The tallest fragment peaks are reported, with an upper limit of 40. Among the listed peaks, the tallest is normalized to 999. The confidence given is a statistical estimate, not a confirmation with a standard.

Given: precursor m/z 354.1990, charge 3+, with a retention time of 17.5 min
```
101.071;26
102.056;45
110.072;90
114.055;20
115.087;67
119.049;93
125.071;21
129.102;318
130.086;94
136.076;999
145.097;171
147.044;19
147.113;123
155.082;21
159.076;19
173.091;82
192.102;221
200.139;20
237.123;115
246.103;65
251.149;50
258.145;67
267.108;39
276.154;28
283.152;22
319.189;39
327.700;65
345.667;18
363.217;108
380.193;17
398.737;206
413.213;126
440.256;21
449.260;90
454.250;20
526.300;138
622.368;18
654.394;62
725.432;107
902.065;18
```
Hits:
- YTAAKLHEK: 99%
Chemical formula: C48H77N13O14; Precursor mass error: +3.6 ppm; Matched intensity: 83%; Species: Homo sapiens; Observed mass: 1059.575 Da
Annotated peaks: 147.113 (y1) | 276.154 (y2) | 413.213 (y3) | 526.300 (y4) | 654.394 (y5) | 327.700 (y5²⁺) | 725.432 (y6) | 363.217 (y6²⁺) | 398.737 (y7²⁺) | 449.260 (y8²⁺) | 129.102 (y1-H2O) | 130.086 (y1-NH3) | 258.145 (y2-H2O) | 319.189 (y5-NH3²⁺) | 440.256 (y8-H2O²⁺) | 237.123 (a2) | 145.097 (int TA-CO) | 155.082 (int TA-H2O) | 173.091 (int TA) | 200.139 (int AK) | 251.149 (int LH) | 267.108 (int HE) | 380.193 (int LHE) | 102.056 (E immonium) | 110.072 (H immonium) | 136.076 (Y immonium)

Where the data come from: The sample was prepared from Homo sapiens. Recorded for this sample: method: Q Exactive, LC-MS/MS. The digesting enzyme was trypsin. Dissociation method: HCD.